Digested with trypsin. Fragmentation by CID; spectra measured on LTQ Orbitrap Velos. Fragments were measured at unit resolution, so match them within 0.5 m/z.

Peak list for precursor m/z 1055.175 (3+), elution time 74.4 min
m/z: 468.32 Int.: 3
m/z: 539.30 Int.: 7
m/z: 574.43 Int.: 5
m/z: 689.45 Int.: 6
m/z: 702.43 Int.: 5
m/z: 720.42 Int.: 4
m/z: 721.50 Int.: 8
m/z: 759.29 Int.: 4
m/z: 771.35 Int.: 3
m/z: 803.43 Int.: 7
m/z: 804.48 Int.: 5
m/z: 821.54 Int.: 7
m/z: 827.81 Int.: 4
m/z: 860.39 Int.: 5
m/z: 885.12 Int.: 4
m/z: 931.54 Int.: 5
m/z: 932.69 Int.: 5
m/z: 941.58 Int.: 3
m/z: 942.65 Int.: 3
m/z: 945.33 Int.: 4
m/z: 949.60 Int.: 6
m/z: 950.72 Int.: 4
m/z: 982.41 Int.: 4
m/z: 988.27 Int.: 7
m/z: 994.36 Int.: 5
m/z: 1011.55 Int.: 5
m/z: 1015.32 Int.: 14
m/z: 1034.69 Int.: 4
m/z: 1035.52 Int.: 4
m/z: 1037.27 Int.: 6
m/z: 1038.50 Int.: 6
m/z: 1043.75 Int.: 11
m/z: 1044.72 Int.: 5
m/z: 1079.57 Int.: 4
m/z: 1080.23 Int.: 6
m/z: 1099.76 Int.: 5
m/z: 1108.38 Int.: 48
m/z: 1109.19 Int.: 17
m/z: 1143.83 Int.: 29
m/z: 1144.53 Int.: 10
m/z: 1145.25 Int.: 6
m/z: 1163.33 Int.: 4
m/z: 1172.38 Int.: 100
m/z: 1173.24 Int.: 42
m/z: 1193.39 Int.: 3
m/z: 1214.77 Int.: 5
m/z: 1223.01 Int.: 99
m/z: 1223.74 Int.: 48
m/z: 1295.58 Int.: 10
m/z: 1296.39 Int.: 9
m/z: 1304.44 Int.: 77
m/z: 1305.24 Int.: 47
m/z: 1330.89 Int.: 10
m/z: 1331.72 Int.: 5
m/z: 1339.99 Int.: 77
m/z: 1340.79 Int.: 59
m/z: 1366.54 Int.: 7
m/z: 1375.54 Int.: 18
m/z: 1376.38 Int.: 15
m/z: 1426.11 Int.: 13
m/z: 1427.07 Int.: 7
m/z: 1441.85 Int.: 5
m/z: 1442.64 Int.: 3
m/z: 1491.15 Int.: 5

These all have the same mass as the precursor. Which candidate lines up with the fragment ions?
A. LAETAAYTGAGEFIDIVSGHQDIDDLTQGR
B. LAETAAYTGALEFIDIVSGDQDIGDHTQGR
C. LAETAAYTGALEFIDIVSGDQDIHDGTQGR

Select A (LAETAAYTGAGEFIDIVSGHQDIDDLTQGR). Count the b and y ions that match: 23 for A, 11 for B and 11 for C.

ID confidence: 99%
Marked peaks:
1172.38 y22²⁺
1223.01 y23²⁺
1339.99 y25²⁺
1304.44 y24²⁺
1108.38 y20²⁺
1143.83 y21²⁺
1375.54 y26²⁺
1015.32 y18²⁺ or y9-NH3
1426.11 y27²⁺
1330.89 y25-H2O²⁺
539.30 b6-H2O
821.54 b8
689.45 y6
949.60 b10
702.43 b7-H2O
931.54 b10-H2O
860.39 b9-H2O
574.43 y5
1441.85 y13
885.12 y16²⁺
720.42 b7
950.72 b10 iso1
1079.57 y19²⁺
468.32 b5-H2O
941.58 y17²⁺